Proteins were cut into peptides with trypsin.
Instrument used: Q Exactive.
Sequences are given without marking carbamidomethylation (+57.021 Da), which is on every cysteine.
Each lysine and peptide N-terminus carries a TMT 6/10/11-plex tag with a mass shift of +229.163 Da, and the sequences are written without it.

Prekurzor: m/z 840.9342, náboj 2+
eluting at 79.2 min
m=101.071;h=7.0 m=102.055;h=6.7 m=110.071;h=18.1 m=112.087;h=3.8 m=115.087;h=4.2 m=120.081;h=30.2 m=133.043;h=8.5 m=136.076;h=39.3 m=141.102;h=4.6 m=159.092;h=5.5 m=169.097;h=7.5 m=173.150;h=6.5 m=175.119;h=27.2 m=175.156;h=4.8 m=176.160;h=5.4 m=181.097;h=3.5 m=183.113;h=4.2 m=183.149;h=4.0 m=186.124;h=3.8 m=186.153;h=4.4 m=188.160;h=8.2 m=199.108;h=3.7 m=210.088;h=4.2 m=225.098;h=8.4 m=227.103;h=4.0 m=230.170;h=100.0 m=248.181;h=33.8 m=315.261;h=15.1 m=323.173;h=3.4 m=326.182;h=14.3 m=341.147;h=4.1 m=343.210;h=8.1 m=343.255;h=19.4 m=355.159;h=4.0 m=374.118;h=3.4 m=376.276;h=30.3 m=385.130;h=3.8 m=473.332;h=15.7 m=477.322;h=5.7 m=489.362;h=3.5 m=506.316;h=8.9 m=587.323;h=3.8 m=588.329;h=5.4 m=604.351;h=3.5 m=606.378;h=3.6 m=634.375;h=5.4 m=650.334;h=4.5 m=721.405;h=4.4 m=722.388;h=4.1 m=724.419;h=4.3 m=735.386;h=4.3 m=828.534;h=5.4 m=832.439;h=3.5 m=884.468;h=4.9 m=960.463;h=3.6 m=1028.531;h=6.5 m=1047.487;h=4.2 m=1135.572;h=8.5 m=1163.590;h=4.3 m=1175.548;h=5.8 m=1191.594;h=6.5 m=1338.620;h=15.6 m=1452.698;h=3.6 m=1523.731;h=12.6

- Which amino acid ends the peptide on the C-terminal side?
  Arginine (R).

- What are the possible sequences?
  LYQSYSGYFPAR (99%)

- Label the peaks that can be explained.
  - 230.170: tag ion
- 136.076: Imm-Y
- 120.081: Imm-F
- 175.119: y1
- 343.255: b1
- 1338.620: y11
- 315.261: a1
- 326.182: y3-NH3
- 506.316: b2
- 343.210: y3
- 101.071: Imm-Q
- 1028.531: b7
- 1191.594: b8
- 1175.548: y10
- 634.375: b3
- 884.468: b5
- 721.405: b4
- 1163.590: a8
- 1047.487: y9
- 112.087: Imm-R-NH3
- 606.378: a3
- 960.463: y8

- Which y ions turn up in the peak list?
  y1, y3, y8, y9, y10 and y11.

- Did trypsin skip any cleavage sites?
  No.

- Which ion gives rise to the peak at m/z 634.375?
  Ion b3 is the peak at m/z 634.375: the first 3 residues (LYQ), charge 1+.